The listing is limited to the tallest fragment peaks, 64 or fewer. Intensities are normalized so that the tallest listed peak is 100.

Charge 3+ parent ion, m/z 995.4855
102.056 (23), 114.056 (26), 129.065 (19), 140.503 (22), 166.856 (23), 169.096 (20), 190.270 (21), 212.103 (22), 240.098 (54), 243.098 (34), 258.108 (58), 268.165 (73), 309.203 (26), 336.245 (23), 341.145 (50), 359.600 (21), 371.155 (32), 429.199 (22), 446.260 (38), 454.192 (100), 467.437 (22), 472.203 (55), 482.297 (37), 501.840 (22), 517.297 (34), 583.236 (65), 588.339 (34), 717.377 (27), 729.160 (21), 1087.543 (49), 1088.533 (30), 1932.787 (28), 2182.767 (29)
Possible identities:
* (ac)-AEQTEPAVITPAM(ox)LEEEEQLEAAGLEK, 0.90
Mass error: +4.2 ppm; Explained intensity: 63%; Bonds covered: 8 of 26; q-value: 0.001; Protein's organism: Mus musculus
Fragment matches:
* 102.056 = immonium E
* 114.056 = b1
* 129.065 = int(AG)
* 169.096 = int(PA)
* 240.098 = int(EQ-H2O)
* 243.098 = b2
* 258.108 = int(EQ)
* 268.165 = int(PAV)
* 371.155 = b3
* 446.260 = y4
* 454.192 = b4-H2O
* 472.203 = b4
* 482.297 = int(PAVIT)
* 517.297 = y5
* 583.236 = b5-H2O
* 588.339 = y6
* 717.377 = y7

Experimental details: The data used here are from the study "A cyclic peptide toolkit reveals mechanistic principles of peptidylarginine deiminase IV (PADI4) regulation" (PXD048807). The sample under study is from Mus musculus. Streptavidin pull-down with biotinylated peptides, short SDS-PAGE run, in-gel reduction/alkylation and trypsin digestion; nanoLC C18 60 min gradient, Q Exactive Plus DDA top20; Proteome Discoverer label-free quantification. Sample details: strain: E14 mouse embryonic stem cells; material: cell lysate; genotype: stable expression of human PADI4; extract: cyclic peptide pull-down. The enzyme used for digestion was trypsin. Fragmentation type: HCD.